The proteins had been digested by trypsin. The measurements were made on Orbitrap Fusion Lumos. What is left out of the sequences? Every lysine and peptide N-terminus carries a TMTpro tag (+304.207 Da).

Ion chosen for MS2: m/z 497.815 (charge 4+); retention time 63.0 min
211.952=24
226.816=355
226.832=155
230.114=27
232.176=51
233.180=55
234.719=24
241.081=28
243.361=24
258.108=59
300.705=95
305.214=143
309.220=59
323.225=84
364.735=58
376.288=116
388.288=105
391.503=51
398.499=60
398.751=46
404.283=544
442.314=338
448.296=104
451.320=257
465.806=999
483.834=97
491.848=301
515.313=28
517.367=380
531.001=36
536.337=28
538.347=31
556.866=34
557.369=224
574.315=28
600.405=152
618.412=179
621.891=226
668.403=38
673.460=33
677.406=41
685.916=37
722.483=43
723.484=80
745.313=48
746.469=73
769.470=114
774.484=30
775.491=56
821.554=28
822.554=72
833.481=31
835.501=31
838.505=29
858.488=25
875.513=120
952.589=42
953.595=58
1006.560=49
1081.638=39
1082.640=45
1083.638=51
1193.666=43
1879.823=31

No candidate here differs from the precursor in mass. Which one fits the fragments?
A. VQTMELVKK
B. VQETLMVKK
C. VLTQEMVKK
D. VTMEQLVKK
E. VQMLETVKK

C, i.e. VLTQEMVKK.

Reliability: 0.99
Fragment ions: internal TQ 230.114 | internal QE 258.108 | whole tag 305.214 | a1 376.288 | b1 404.283 | y2 2+ 442.314 | y1 451.320 | y3 2+ 491.848 | b2 517.367 | y4 2+ 557.369 | b3-H2O 600.405 | b3 618.412 | y5 2+ 621.891 | y6-NH3 2+ 677.406 | y6 2+ 685.916 | b4 746.469 | b8 2+ 769.470 | b5-NH3 858.488 | b5 875.513 | b6 1006.560